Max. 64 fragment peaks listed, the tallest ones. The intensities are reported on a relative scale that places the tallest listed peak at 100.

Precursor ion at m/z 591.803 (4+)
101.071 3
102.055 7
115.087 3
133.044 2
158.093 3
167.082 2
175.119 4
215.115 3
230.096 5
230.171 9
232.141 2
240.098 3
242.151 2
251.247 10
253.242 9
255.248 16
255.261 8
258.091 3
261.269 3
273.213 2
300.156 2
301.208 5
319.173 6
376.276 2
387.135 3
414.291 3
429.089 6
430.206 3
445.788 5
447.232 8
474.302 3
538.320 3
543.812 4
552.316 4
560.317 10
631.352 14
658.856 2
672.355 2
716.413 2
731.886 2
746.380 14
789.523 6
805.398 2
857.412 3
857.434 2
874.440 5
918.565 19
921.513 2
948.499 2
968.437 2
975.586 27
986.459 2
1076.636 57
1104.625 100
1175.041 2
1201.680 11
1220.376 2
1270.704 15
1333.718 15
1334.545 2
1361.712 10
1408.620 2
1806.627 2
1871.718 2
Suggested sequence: (+229.16)-K(+229.16)TTEGEPC(+57.02)EQDALQSGR (very strong, 99%)
Modifications: a TMT 6/10/11-plex tag on the N-terminus, a TMT 6/10/11-plex tag on K1 and carbamidomethylation on C8
Elemental formula: C91[13C]8H164N26[15N]2O36S
Monoisotopic mass: 2363.1793 Da
Share of listed intensity explained: 74%
Backbone bonds with an ion: 14 of 16
Taxon: Cyprinodon variegatus
Observed mass: 2363.183 Da
Assigned peaks: imm Q = 101.071, imm E = 102.055, imm C(cam) = 133.044, y1-NH3 = 158.093, y1 = 175.119, y2-NH3 = 215.115, PC(+57.02)-CO internal = 230.096, cleaved tag = 230.171, y2 = 232.141, LQ internal = 242.151, PC(+57.02) internal = 258.091, DAL internal = 300.156, y3 = 319.173, EPC(+57.02) internal = 387.135, y4-NH3 = 430.206, y4 = 447.232, b6-H2O++ = 543.812, y5 = 560.317, y6 = 631.352, b8-H2O++ = 672.355, y7 = 746.380, b3 = 789.523, y8-NH3 = 857.412, y8 = 874.440, b4 = 918.565, b5 = 975.586, y9-NH3 = 986.459, a6 = 1076.636, b6 = 1104.625, b7 = 1201.680, a8 = 1333.718, b8 = 1361.712

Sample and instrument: Species: Cyprinodon variegatus. Sample details: run type: fraction series; material: liver; sex: male; TMT mix: 5 ethinyl estradiol 100 ng/L pools and 5 solvent control (DMSO) pools; time: 7 days exposure. Proteins were digested with trypsin. Source instrument: LTQ Orbitrap Elite.